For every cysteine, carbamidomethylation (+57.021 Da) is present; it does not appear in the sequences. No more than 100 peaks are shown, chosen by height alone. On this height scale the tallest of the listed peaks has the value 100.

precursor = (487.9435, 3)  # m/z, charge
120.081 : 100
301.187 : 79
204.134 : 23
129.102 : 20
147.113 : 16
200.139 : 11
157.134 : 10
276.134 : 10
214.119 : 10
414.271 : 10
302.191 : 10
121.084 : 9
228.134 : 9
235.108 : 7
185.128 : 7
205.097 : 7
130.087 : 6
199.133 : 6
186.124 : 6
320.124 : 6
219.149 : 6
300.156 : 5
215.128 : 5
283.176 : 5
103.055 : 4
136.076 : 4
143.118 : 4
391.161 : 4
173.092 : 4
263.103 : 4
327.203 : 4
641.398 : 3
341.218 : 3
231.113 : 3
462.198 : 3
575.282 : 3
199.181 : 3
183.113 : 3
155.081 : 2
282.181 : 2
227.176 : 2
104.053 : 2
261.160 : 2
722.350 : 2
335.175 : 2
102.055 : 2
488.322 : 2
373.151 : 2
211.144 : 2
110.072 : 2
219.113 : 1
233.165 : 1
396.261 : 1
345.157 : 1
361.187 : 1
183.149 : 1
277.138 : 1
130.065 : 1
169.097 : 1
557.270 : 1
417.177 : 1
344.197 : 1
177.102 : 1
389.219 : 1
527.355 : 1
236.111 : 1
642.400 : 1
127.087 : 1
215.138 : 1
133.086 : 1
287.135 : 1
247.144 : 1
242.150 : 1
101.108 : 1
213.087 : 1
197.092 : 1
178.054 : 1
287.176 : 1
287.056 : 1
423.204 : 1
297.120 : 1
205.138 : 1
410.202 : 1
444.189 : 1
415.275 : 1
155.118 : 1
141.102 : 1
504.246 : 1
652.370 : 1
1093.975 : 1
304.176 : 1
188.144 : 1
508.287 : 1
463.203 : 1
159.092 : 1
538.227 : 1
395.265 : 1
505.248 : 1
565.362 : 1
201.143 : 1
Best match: LADFGAFVNILPGK, probability 99%
Monoisotopic mass: 1460.8028 Da; Precursor error: +4.0 ppm; Matched intensity: 84%; Organism: Vibrio anguillarum; Observed mass: 1460.809 Da; Stretches of unproven order: L1-A2, F4-G5
Labelled peaks:
  147.113 y1
  204.134 y2
  301.187 y3
  414.271 y4
  527.355 y5
  641.398 y6
  185.128 b2
  300.156 b3
  504.246 b5
  575.282 b6
  722.350 b7
  129.102 y1-H2O
  130.087 y1-NH3
  186.124 y2-H2O
  283.176 y3-H2O
  396.261 y4-H2O
  557.270 b6-H2O
  157.134 a2
  127.087 int(PG-CO)
  155.081 int(PG)
  177.102 int(FG-CO)
  183.149 int(LP-CO)
  199.181 int(IL-CO)
  200.139 int(NI-CO)
  205.097 int(FG)
  211.144 int(LP)
  214.119 int(VN)
  219.113 int(AF)
  219.149 int(FV-CO)
  227.176 int(IL)
  228.134 int(NI)
  235.108 int(DF-CO)
  247.144 int(FV)
  263.103 int(DF)
  276.134 int(FGA)
  320.124 int(DFG)
  327.203 int(VNI)
  341.218 int(NIL)
  361.187 int(FVN)
  391.161 int(ADFG)
  423.204 int(FGAF)
  101.108 imm(K)
  120.081 imm(F)
  121.084 imm(F) isotope
  201.143 int(NI-CO) isotope
  205.138 y2 isotope
  236.111 int(DF-CO) isotope
  277.138 int(FGA) isotope
  302.191 y3 isotope
  415.275 y4 isotope
  642.400 y6 isotope

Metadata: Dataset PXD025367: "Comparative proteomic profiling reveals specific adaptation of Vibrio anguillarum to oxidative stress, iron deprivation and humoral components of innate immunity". The sample was obtained from Vibrio anguillarum. Proteolysis: trypsin. Which instrument and fragmentation? Q Exactive and HCD.